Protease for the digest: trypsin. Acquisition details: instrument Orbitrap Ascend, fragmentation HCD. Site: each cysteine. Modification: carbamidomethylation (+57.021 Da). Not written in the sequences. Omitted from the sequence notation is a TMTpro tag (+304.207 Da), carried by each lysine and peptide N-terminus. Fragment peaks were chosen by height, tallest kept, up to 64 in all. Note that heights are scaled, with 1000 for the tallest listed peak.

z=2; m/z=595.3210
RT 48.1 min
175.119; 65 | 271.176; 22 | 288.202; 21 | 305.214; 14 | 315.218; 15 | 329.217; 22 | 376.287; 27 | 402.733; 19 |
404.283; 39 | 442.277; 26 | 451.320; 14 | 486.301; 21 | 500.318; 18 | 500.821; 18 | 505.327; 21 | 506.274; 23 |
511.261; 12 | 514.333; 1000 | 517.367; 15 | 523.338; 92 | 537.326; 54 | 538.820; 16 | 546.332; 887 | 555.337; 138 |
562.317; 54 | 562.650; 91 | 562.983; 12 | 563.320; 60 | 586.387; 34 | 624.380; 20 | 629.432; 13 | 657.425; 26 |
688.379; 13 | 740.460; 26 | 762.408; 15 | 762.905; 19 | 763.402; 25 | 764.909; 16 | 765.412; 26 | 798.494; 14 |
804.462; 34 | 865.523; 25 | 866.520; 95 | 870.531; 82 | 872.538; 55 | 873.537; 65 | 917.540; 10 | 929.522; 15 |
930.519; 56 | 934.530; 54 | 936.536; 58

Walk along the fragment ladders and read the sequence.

Neutral mass 1188.627 Da (precursor m/z 595.3210, 2+).

Start at 19.018 (water plus a proton) and follow the y series from the C-terminus:
y1 175.119: +156.101 = R
y2 288.202: +113.083 = L/I
y4 506.274: +218.072 = a mass that would fit A + M(+15.99), or M + S
From the last y ion up to MH+: 683.36 = a stretch of undetermined residues

b-ion ladder, read starting at the N-terminus, from a single proton (1.007):
b1 404.283: +403.276 = V with the terminal +304.21
b2 517.367: +113.084 = L/I

Given the precursor mass, the b ion at 517.367 and the y ion at 506.274 break bonds that are 167.00 apart: S(+79.97)

So far the sequence reads VLS[Phospho][gap 218.072]LR, with masses in place of the unread parts. Each L may be isoleucine.

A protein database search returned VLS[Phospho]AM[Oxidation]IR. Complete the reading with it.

The gap of 218.072 is AM[Oxidation], calculated 218.073.
Peptide mass: 1188.626 Da (calculated).

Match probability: 0.99
Identified fragments: y1 (175.119), y2-NH3 (271.176), y2 (288.202), cleaved tag (305.214), a1 (376.287), b1 (404.283), y4-CH4SO (442.277), y4 (506.274), b2 (517.367), p-H3PO4²⁺ (546.332), p-CH4SO²⁺ (563.320), b3-H3PO4 (586.387), b4-H3PO4 (657.425), y6-H3PO4 (688.379), b5-H3PO4 (804.462), b6-H3PO4 (917.540)